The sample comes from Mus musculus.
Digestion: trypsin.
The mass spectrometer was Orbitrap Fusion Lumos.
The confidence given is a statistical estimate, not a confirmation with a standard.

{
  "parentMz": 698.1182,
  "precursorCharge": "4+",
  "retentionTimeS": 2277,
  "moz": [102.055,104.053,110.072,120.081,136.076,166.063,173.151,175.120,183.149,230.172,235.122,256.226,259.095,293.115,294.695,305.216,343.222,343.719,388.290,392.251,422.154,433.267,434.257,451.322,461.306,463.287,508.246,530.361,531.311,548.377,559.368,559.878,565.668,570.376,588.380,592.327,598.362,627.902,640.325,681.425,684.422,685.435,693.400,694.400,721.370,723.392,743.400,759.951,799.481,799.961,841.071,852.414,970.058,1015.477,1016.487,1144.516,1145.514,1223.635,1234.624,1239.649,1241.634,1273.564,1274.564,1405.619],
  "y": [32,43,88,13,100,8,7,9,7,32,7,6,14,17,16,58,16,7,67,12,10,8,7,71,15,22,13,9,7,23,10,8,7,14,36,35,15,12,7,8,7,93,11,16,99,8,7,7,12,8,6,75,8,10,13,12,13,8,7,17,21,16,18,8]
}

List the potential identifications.
(tmtpro)-SAEEMYEEMMHK(tmtpro)PHK(tmtpro)
Conf.: highly likely

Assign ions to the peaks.
451.322: y1
588.380: y2
294.695: y2(2+)
685.435: y3
343.222: y3(2+)
559.368: y4(2+)
627.902: y5(2+)
392.251: b1
463.287: b2
592.327: b3
721.370: b4
852.414: b5
1015.477: b6
1144.516: b7
1273.564: b8
235.122: internal PH
259.095: internal EE
293.115: internal YE
422.154: internal YEE
530.361: internal K(tmtpro)P
102.055: imm E
104.053: imm M
110.072: imm H
136.076: imm Y
305.216: cleaved tag
1145.514: b7 isotope
1274.564: b8 isotope

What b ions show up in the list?
b1, b2, b3, b4, b5, b6, b7 and b8.

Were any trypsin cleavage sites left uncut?
No missed sites.

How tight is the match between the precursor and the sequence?
The calculated m/z comes out at 698.1115, for an error of +9.6 ppm.

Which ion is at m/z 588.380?
For m/z 588.380, the assignment is y2: the last 2 residues (HK), charge 1+.